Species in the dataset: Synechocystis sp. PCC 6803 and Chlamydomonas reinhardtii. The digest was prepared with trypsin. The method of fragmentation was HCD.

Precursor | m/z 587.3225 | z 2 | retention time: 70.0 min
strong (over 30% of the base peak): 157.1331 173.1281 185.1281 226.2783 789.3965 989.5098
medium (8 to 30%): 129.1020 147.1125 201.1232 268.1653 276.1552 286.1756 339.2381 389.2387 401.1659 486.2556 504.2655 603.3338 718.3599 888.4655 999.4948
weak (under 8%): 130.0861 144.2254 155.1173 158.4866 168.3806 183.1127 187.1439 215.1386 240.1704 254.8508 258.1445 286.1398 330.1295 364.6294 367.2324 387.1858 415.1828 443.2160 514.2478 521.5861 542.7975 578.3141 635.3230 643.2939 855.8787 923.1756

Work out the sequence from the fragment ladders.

Neutral mass 1172.630 Da (precursor m/z 587.3225, 2+).

Reading the y ions from the C-terminus, with water plus a proton (19.018) as the start:
y1 147.1125: +128.0947 = K
y2 276.1552: +129.0427 = E
y3 389.2387: +113.0835 = L/I
y4 504.2655: +115.0268 = D
y5 603.3338: +99.0683 = V
y6 718.3599: +115.0261 = D
y7 789.3965: +71.0366 = A
y8 888.4655: +99.0690 = V
y9 989.5098: +101.0443 = T
Final y -> MH+: 184.13 = a gap that may be A + L/I (this step gives no order)

b-ion ladder, read starting at the N-terminus, from a single proton (1.007):
b2 185.1281: +184.1208 = a gap that may be A + L/I (this step gives no order)
b3 286.1756: +101.0475 = T

Together the steps give {184.1208}TVADVDLEK, with each open stretch written as its mass. L = Leu or Ile.

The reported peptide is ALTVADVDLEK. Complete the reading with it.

- AL: calculated 184.121, observed 184.1208
Calculated mass 1172.629 Da; observed 1172.630 Da.

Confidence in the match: very high
Fragment ions:
129.10  y1-H2O
130.09  y1-NH3
147.11  y1
157.13  a2
173.13  int. TV-CO
183.11  int. TV-H2O
185.13  b2
187.14  int. LT-CO
201.12  int. TV
215.14  int. LT
258.14  y2-H2O
268.17  b3-H2O
276.16  y2
286.14  int. VAD
286.18  b3
330.13  int. DVD
367.23  b4-H2O
387.19  int. TVAD
389.24  y3
401.17  int. ADVD
443.22  int. DVDL
486.26  y4-H2O
504.27  y4
542.80  y10-H2O^2
578.31  prec-H2O^2
603.33  y5
718.36  y6
789.40  y7
888.47  y8
989.51  y9